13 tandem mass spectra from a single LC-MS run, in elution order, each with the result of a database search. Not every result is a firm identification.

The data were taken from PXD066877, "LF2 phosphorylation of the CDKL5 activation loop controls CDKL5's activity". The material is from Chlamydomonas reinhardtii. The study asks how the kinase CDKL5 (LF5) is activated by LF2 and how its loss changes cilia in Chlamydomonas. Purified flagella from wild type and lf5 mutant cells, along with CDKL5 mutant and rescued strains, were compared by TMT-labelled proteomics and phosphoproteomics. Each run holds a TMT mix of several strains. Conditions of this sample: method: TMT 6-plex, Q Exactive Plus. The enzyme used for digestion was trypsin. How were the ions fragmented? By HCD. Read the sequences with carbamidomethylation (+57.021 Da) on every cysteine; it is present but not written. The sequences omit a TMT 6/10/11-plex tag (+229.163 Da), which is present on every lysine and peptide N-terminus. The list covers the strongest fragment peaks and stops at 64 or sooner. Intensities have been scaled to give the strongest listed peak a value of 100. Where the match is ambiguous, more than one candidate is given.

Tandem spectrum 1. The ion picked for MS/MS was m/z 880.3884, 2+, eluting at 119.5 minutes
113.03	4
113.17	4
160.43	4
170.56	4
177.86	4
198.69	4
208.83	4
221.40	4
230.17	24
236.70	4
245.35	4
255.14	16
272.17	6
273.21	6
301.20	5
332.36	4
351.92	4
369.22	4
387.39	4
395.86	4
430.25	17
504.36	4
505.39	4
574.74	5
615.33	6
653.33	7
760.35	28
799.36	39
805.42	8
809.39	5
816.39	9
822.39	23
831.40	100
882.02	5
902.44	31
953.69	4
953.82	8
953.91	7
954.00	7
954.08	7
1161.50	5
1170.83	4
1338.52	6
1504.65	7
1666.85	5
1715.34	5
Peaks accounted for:
mz,ion
230.17,intact tag
255.14,y2-17
272.17,y2
273.21,a1
301.20,b1
430.25,b2
615.33,b5
760.35,y8-18
831.40,precursor-98(2+)
1161.50,y13-98
Peptide: AEAGGAT[Phospho]N[Deamidated]GSSTSSPR, 45%

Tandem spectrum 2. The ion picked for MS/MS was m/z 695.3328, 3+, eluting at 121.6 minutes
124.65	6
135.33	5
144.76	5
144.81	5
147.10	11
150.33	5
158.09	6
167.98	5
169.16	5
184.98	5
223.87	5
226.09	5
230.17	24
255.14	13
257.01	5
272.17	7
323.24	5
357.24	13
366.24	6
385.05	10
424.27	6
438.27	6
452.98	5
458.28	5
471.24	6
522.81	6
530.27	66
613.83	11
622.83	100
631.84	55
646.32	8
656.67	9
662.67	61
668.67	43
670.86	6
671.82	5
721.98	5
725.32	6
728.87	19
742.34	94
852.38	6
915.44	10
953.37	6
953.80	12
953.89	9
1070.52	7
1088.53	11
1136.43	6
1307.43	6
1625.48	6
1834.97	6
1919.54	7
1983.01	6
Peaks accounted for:
mz,ion
158.09,y1-17
230.17,intact tag
255.14,y2-17
272.17,y2
357.24,b3-18(2+)
366.24,b3(2+)
438.27,b5(2+)
530.27,y5
622.83,b9-98(2+)
662.67,precursor-98(3+)
671.82,b9(2+)
725.32,y7-17
728.87,b11-98(2+)
742.34,y7
Peptide: KGSGSS[Phospho]QGDPN[Deamidated]GNSPR, 45%

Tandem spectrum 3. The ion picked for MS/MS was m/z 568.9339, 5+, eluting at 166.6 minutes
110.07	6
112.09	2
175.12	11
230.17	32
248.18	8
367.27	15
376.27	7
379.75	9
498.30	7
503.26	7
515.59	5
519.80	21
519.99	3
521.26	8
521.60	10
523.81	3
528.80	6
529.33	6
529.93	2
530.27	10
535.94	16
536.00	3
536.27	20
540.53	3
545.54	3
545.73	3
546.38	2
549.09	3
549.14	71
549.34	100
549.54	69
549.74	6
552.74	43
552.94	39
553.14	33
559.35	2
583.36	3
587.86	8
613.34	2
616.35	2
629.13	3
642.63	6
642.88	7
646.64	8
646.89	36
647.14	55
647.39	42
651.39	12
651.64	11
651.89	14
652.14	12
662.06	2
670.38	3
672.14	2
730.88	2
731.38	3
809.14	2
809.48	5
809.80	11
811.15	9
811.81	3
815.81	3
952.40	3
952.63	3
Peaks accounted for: nothing assigned
Peptide: unidentified

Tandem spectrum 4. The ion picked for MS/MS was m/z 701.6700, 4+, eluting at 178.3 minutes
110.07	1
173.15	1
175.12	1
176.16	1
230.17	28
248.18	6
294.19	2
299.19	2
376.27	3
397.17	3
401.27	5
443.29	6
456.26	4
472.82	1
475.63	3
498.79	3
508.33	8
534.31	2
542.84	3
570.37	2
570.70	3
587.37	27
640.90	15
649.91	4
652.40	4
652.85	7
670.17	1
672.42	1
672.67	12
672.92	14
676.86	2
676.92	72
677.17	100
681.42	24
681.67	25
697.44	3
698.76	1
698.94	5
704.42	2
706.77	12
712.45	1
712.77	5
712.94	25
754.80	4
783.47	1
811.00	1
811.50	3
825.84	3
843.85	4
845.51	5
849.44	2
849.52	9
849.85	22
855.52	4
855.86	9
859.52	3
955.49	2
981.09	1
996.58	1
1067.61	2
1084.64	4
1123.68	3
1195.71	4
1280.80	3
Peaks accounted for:
mz,ion
230.17,intact tag
294.19,y4(2+)
376.27,y1
443.29,b2
472.82,y5(2+)
475.63,b11(3+)
498.79,b9(2+)
508.33,y6(2+)
534.31,b10(2+)
542.84,y7-98(2+)
587.37,y4
640.90,y9-98(2+)
676.92,precursor-98(4+)
677.17,precursor-98(4+)+i
704.42,b11-17(2+)
712.94,b11(2+)
811.00,b13(2+)
811.50,b13(2+)+i
845.51,b14-98(2+)
859.52,y10-18(2+)
996.58,b9
1067.61,b10
1280.80,y9-98
Peptide: GRPAAAATAAKPVS[Phospho]AKPGGK via the M+1 peak, 90%
Monoisotopic mass: 2801.6452 Da

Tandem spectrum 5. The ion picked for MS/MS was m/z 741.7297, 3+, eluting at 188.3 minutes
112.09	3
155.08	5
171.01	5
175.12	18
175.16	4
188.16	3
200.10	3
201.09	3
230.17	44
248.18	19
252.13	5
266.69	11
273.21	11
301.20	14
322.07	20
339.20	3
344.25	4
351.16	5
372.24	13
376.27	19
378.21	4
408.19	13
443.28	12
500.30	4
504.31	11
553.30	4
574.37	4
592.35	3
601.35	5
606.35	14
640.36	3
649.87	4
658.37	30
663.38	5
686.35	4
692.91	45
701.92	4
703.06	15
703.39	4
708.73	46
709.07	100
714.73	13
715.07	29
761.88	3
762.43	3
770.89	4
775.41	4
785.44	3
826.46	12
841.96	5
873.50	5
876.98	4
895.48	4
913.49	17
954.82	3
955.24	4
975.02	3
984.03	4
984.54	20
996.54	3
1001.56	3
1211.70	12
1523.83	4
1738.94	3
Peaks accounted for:
mz,ion
112.09,imm R-17
175.12,y1
200.10,internal-AAG
230.17,intact tag
266.69,y2(2+)
273.21,a1
301.20,b1
339.20,internal-PLQ
344.25,a2
372.24,b2
443.28,b3
500.30,b4
601.35,b5
606.35,y9-98(2+)
640.36,b6-18
649.87,y10-98(2+)
658.37,b6
708.73,precursor-98(3+)
709.07,precursor-98(3+)+i
762.43,y13-98(2+)
826.46,b8
873.50,y6-98
876.98,y16-98(2+)
895.48,b9-18
913.49,b9
1001.56,y7-98
1211.70,y9-98
Peptide: AAAGTGPASPLQASNS[Phospho]KR via the M+1 peak, 50% or AAAGTGPASPLQAS[Phospho]NSKR via the M+1 peak, 45%
The peaks do not settle the modification site.

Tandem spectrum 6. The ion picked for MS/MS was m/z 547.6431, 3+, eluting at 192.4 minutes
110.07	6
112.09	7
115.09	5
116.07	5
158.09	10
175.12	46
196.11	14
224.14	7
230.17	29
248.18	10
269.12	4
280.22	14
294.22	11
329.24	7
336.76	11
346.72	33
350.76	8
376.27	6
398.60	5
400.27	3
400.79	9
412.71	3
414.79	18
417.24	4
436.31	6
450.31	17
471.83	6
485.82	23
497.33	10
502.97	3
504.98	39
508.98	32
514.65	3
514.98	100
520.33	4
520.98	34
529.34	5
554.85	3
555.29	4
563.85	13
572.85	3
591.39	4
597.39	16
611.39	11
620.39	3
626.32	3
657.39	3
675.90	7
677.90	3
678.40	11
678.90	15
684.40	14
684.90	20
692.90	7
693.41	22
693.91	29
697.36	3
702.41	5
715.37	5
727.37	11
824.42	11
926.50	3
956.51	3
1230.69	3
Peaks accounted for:
mz,ion
112.09,imm R-17
158.09,y1-17
175.12,y1
230.17,intact tag
294.22,b1(2+)
350.76,b2(2+)
414.79,b3(2+)
417.24,y3
450.31,b4(2+)
485.82,b5(2+)
514.98,precursor-98(3+)
520.33,b6-18(2+)
529.34,b6(2+)
563.85,b7-98(2+)
620.39,b8-98(2+)
715.37,y7-98
956.51,y9-98
Peptide: KLQAASS[Phospho]LER, 55% or KLQAAS[Phospho]SLER, 45%
The peaks do not settle the modification site.

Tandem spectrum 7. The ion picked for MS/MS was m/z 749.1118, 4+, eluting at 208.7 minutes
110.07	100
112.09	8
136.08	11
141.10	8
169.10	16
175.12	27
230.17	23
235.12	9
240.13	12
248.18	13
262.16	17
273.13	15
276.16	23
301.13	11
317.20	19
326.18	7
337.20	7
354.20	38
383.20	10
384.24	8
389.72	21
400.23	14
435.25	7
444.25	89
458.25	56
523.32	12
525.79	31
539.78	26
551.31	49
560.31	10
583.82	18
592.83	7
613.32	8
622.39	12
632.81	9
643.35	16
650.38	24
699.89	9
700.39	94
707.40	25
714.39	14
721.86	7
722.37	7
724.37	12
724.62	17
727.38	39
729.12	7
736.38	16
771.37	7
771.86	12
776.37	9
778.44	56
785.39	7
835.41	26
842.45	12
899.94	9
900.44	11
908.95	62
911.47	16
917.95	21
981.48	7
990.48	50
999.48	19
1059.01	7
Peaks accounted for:
mz,ion
110.07,imm H
112.09,imm R-17
136.08,imm Y
141.10,internal-PA-28
169.10,internal-PA
175.12,y1
230.17,intact tag
235.12,internal-PH
273.13,internal-HY-28
276.16,b3(2+)
301.13,internal-HY
317.20,b1
326.18,y3-17
354.20,b5(2+)
383.20,y4-17
389.72,b6(2+)
400.23,y4
458.25,b7(2+)
523.32,a3
539.78,b8(2+)
551.31,b3
583.82,y12-98(2+)
613.32,b9(2+)
622.39,a4
632.81,y12(2+)
643.35,y7
650.38,b4
707.40,b5
714.39,y8
724.37,precursor-98(4+)
724.62,precursor-98(4+)+i
727.38,y15-98(2+)
776.37,y15(2+)
778.44,b6
835.41,y17-98(2+)
842.45,y9
908.95,y18-98(2+)
911.47,y10-98
990.48,y19-98(2+)
1059.01,y20-98(2+)
Peptide: SPHVGAHYFTDSAEVRS[Phospho]QAGSVGPAR via the M+1 peak, 98%
Monoisotopic mass: 2991.4191 Da

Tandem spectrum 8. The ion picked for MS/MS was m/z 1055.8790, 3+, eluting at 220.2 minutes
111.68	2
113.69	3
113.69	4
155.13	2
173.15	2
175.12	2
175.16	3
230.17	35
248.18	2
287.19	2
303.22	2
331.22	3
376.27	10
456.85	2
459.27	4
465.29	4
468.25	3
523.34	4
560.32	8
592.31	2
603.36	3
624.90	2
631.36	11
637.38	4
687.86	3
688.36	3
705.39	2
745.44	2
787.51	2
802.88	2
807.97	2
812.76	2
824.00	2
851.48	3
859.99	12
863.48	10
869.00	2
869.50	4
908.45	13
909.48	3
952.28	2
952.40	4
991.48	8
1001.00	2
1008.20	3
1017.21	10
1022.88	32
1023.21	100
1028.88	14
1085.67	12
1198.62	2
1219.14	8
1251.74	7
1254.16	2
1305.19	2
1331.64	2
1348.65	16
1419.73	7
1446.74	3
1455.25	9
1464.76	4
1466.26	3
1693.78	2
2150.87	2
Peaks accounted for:
mz,ion
230.17,intact tag
303.22,a1
331.22,b1
376.27,y1
459.27,b2
468.25,internal-PVRD
523.34,y2
560.32,b3
603.36,a4
631.36,b4
637.38,y3
859.99,b12-98(2+)
863.48,y5
908.45,y13(2+)
991.48,y15-98(2+)
1022.88,precursor-98(3+)
1023.21,precursor-98(3+)+i
1085.67,b6
1251.74,b8-98
1254.16,y18-98(2+)
1348.65,y9
Peptide: TQTAPKPS[Phospho]PVRDPCNNPENFK via the M+1 peak, 99%
Monoisotopic mass: 3163.6094 Da

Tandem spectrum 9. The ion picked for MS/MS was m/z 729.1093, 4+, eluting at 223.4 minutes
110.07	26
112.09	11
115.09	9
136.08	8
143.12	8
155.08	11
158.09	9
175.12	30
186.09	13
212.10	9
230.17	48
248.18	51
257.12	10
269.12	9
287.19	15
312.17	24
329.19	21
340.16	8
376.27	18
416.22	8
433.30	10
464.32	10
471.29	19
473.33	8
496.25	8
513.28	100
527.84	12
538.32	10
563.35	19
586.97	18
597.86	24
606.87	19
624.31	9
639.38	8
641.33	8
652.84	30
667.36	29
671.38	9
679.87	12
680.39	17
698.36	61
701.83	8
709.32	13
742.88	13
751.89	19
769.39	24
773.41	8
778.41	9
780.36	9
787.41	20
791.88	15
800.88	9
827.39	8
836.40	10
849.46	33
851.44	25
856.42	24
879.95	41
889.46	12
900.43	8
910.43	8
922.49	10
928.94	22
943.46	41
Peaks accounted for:
mz,ion
112.09,imm R-17
155.08,internal-PG
158.09,y1-17
175.12,y1
186.09,internal-QG
230.17,intact tag
257.12,internal-AQG
287.19,b1
312.17,y3-17
329.19,y3
416.22,y4
496.25,y5-17
513.28,y5
538.32,b4
624.31,y6-17
641.33,y6
652.84,b11-98(2+)
667.36,b5
698.36,y7
701.83,b11(2+)
751.89,b13-98(2+)
769.39,y8
787.41,b14-98(2+)
791.88,b13-18(2+)
800.88,b13(2+)
827.39,b14-18(2+)
836.40,b14(2+)
849.46,b7-98
851.44,b15-98(2+)
856.42,y9
879.95,b16-98(2+)
900.43,b15(2+)
928.94,b16(2+)
943.46,y10
Peptide: GPPGELS[Phospho]PSRDPTAQGLSSAGQPSPGR via the M+1 peak, 95%
Monoisotopic mass: 2911.4028 Da

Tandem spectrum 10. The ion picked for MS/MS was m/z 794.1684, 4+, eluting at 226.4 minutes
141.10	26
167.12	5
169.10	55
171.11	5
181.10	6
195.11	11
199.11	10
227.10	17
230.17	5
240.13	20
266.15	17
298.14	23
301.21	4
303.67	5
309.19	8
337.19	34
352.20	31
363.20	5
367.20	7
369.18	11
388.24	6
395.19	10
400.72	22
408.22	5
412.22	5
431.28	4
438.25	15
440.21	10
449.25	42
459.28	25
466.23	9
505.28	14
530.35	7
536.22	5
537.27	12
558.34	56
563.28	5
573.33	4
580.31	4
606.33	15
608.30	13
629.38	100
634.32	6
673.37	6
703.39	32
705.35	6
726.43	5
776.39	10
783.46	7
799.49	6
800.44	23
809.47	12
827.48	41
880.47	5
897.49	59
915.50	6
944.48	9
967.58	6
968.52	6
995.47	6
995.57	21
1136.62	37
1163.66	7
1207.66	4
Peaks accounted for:
mz,ion
141.10,internal-AP-28
167.12,internal-PP-28
169.10,internal-AP
171.11,internal-AV
181.10,internal-PT-18
195.11,internal-PP
199.11,internal-PT
227.10,internal-PE
230.17,intact tag
240.13,internal-APA
266.15,internal-PAP
298.14,internal-APE
301.21,b1
303.67,y6-98(2+)
337.19,internal-PAPA
352.20,y7-98(2+)
363.20,internal-APPP
367.20,internal-APTP
369.18,internal-APEA
388.24,b2
395.19,internal-PAPE
400.72,y8-98(2+)
431.28,a3
438.25,y4-98
440.21,internal-PEAAA
449.25,y9-98(2+)
459.28,b3
466.23,internal-PAPEA
505.28,internal-PAPAPA
530.35,a4
536.22,y4
537.27,internal-PAPEAA
558.34,b4
563.28,internal-PAPAPE
606.33,y6-98
629.38,b5
703.39,y7-98
726.43,b6
799.49,a7
800.44,y8-98
809.47,b7-18
827.48,b7
897.49,y9-98
967.58,a9
968.52,y10-98
995.47,y9
995.57,b9
1136.62,y12-98
1163.66,b11
1207.66,y13-98
Peptide: ASAVAPTPAPAPAPAPEAAAPAAPPPPAPPS[Phospho]R via the M+1 peak, 99%
Monoisotopic mass: 3171.6321 Da

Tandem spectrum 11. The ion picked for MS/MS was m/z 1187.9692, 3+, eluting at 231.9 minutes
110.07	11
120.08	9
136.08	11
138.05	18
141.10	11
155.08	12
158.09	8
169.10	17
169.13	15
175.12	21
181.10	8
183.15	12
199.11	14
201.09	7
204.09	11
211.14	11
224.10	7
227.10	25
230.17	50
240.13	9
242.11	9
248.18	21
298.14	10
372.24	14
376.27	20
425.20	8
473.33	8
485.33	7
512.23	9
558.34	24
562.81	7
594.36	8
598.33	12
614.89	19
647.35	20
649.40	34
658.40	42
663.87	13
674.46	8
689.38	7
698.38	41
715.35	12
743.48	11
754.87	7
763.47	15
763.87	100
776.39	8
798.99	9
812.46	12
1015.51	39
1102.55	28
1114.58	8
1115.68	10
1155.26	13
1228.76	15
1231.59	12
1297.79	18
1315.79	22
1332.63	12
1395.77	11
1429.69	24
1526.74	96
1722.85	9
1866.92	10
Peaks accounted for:
mz,ion
141.10,internal-PA-28
155.08,internal-GP
158.09,y1-17
169.10,internal-PA
175.12,y1
181.10,internal-PT-18
183.15,internal-PL-28
199.11,internal-PT
201.09,internal-AE
211.14,internal-PL
224.10,internal-SGP-18
230.17,intact tag
240.13,internal-PAA
242.11,internal-SGP
372.24,b3-98(2+)
425.20,internal-PPTE
512.23,internal-PPTES
558.34,b7-98(2+)
562.81,b6-18(2+)
598.33,b7-18(2+)
614.89,b8-98(2+)
647.35,y7
658.40,b9-98(2+)
663.87,b8(2+)
674.46,b2
698.38,b9-18(2+)
715.35,y15(2+)
743.48,b3-98
754.87,y16-18(2+)
763.47,b11-98(2+)
763.87,y16(2+)
776.39,y8
798.99,b12-98(2+)
812.46,b11(2+)
1015.51,y11
1102.55,y12
1115.68,b7-98
1228.76,b8-98
1231.59,y13
1315.79,b9-98
1332.63,y14
1395.77,b9-18
1429.69,y15
1526.74,y16
1722.85,y18
1866.92,y20
Peptide: SKS[Phospho]VTTALSPLASGPVPPTESPAAEASSGLGR via the M+1 peak, 70% or S[Phospho]KSVTTALSPLASGPVPPTESPAAEASSGLGR via the M+1 peak, 15%
The peaks do not settle the modification site.

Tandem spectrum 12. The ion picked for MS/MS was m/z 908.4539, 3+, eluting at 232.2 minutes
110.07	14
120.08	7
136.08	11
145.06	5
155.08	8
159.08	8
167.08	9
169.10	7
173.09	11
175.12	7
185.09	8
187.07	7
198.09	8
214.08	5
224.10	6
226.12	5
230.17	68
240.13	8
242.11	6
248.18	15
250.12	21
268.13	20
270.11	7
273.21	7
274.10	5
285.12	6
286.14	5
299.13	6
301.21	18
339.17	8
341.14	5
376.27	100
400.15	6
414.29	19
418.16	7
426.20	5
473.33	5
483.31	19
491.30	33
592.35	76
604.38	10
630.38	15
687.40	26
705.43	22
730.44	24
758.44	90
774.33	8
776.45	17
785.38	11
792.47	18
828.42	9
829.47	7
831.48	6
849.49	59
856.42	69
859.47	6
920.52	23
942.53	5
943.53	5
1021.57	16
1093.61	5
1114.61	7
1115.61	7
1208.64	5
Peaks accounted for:
mz,ion
120.08,imm F
145.06,internal-SG
155.08,internal-TA-18
159.08,internal-AS
167.08,internal-PS-18
169.10,internal-AP
173.09,internal-TA
185.09,internal-PS
187.07,internal-AD
226.12,internal-GAP
230.17,intact tag
268.13,internal-PST-18
273.21,a1
274.10,internal-SAD
286.14,internal-PST
301.21,b1
376.27,y1
414.29,b2
483.31,b3-98
491.30,y2
592.35,y3
630.38,b4-98
687.40,b5-98
705.43,y4
758.44,b6-98
785.38,b5
792.47,y5
828.42,a6
831.48,y6-18
849.49,y6
856.42,b6
920.52,y7
942.53,b8-98
943.53,b8-98+i
1021.57,y8
1114.61,b10-98
1115.61,b10-98+i
Peptide: AIS[Phospho]FGAPSTASGSADATAGSITDK via the M+2 peak, 99%
Monoisotopic mass: 2720.3312 Da

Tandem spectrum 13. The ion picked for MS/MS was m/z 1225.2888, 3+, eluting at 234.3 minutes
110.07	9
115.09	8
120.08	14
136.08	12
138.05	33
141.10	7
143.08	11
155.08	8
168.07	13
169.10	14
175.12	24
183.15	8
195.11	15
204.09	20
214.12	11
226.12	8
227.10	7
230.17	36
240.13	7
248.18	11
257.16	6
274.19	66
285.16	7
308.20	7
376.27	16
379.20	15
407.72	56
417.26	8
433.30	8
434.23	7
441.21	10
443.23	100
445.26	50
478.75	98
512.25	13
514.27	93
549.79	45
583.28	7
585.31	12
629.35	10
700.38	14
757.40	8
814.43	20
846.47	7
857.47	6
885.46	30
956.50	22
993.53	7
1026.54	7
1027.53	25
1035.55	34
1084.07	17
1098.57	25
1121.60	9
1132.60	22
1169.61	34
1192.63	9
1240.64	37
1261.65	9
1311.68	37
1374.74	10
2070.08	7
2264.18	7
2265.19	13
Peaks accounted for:
mz,ion
115.09,internal-AA-28
120.08,imm F
141.10,internal-AP-28
143.08,internal-AA
169.10,internal-AP
175.12,y1
195.11,y3(2+)
214.12,internal-AAA
226.12,internal-GAP
230.17,intact tag
240.13,internal-AAP
257.16,y2-17
274.19,y2
285.16,internal-AAAA
308.20,internal-PPL
417.26,a3
441.21,internal-PSAGGA
445.26,b3
629.35,b5
700.38,b6
757.40,b7
814.43,b8
846.47,y8
857.47,a9
885.46,b9
956.50,b10
993.53,y9
1027.53,b11
1035.55,y21-98(2+)
1084.07,y22-98(2+)
1098.57,b12
1121.60,y11
1132.60,y23-98(2+)
1169.61,b13
1192.63,y12
1240.64,b14
1261.65,y13-98
1311.68,b15
1374.74,y14-98
2070.08,y21-98
2264.18,y23-98
2265.19,y23-98+i
Peptide: SGAPSAGGAAAAAAAPPPPLSTAELS[Phospho]AGAFSSLLGDVR via the M+1 peak, 95%
Monoisotopic mass: 3671.8399 Da